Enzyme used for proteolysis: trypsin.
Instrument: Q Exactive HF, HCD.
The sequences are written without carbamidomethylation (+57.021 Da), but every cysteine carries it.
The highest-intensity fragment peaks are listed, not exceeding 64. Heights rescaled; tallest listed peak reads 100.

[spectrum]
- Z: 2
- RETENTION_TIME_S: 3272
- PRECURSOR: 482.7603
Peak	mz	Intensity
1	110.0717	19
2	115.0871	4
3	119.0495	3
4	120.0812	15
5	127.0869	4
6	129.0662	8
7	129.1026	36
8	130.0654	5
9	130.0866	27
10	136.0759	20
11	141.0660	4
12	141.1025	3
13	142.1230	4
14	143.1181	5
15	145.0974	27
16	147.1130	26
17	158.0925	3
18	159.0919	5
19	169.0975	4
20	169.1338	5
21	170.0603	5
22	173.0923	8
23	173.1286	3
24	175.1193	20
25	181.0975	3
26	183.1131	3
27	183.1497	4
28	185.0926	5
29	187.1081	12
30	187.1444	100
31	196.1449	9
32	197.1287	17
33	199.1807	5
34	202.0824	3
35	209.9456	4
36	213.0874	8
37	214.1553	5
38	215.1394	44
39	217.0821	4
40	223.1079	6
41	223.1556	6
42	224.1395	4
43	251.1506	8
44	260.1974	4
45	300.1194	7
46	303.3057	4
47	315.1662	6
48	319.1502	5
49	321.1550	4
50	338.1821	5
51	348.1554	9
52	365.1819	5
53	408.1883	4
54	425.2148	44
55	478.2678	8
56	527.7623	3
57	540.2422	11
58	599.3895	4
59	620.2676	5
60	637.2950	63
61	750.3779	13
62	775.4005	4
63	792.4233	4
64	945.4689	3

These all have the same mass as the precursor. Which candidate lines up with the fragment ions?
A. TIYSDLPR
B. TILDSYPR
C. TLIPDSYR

C. Series b and y, matched ions: 3 for A, 5 for B and 8 for C.

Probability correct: 99%
Annotation: 136.0759 -> immonium Y | 158.0925 -> y1-NH3 | 175.1193 -> y1 | 185.0926 -> int(PD-CO) | 187.1444 -> a2 | 197.1287 -> b2-H2O | 213.0874 -> int(PD) | 215.1394 -> b2 | 300.1194 -> int(PDS) | 319.1502 -> y5++ | 321.1550 -> y2-NH3 | 338.1821 -> y2 | 408.1883 -> y3-NH3 | 425.2148 -> y3 | 540.2422 -> y4 | 620.2676 -> y5-NH3 | 637.2950 -> y5 | 750.3779 -> y6